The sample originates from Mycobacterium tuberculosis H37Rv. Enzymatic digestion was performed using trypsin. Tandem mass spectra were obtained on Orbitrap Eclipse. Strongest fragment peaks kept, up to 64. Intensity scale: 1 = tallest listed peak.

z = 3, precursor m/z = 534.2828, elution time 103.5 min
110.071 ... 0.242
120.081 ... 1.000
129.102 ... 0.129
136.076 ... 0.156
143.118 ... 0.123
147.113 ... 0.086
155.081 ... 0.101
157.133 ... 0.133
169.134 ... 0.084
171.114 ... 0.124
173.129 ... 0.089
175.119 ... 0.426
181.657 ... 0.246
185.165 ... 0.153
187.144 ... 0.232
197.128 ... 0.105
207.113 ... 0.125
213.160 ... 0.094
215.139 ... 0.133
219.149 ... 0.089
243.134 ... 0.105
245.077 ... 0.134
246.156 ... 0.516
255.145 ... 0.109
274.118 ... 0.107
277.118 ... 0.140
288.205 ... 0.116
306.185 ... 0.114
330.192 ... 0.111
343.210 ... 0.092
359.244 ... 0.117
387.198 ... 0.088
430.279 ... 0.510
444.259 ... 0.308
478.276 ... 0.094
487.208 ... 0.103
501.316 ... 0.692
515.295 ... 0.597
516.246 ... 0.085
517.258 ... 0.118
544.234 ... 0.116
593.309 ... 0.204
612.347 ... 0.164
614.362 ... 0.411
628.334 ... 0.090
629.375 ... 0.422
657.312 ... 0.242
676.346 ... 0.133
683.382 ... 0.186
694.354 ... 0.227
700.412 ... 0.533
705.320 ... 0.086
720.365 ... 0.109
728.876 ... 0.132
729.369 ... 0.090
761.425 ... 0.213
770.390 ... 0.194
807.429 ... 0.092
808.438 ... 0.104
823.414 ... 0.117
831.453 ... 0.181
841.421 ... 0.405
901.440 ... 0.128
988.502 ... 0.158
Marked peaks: y1 175.119 | y2 288.205 | y3 359.244 | y4 430.279 | y5 501.316 | y6 629.375 | y7 700.412 | y8 831.453 | b2 171.114 | b6 657.312 | b7 770.390 | b8 901.440 | y6-NH3 612.347 | y7-NH3 683.382 | y11-NH3 2+ 593.309 | a2 143.118 | int IDEE 487.208
What it could be:
#1 LGIDEELMAQAAAIR - 99%
Modifications: none
Formula: C68H117N19O23S
Calculated monoisotopic mass: 1599.8290 Da
Mass error: -1.5 ppm
Explained intensity: 35%
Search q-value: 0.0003
Taxon: Mycobacterium tuberculosis
Measured neutral mass: 1599.827 Da
Residues the ladder does not order: L1-G2, I3-E6